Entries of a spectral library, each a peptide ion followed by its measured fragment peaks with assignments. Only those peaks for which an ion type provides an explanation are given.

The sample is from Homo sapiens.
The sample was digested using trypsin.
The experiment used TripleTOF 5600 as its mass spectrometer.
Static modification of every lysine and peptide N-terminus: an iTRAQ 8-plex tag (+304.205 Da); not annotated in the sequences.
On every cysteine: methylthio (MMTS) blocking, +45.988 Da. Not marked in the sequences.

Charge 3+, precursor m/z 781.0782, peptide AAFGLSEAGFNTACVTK
319.139 : 1109 (GFN internal) | 376.251 : 5466 (b1) | 447.280 : 4100 (b2) | 451.318 : 9100 (y1) | 552.360 : 10000 (y2) | 594.349 : 2460 (b3) | 651.386 : 9479 (b4) | 764.472 : 3555 (b5) |
800.435 : 3662 (y4) | 833.472 : 2187 (b6-18) | 871.484 : 1367 (y5) | 962.527 : 1655 (b7-18) | 980.526 : 1735 (b7) | 1033.564 : 615 (b8-18) | 1051.570 : 1913 (b8) | 1069.551 : 547 (y7-17) |
1108.594 : 3681 (b9) | 1255.660 : 1369 (b10)
Match confidence: very high

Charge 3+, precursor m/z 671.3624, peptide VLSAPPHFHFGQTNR
110.073 : 10000 (imm. H) | 175.119 : 5000 (y1) | 376.288 : 1088 (a1) | 404.280 : 5015 (b1) | 432.207 : 1087 (FHF internal) | 517.363 : 3479 (b2) | 575.291 : 3057 (y5) | 586.392 : 3481 (b3-18) |
657.425 : 4112 (b4-18) | 675.437 : 6752 (b4) | 722.364 : 5933 (y6) | 859.423 : 5065 (y7) | 1006.599 : 674 (b7) | 1143.547 : 435 (y9) | 1337.667 : 1100 (y11)
Match confidence: very high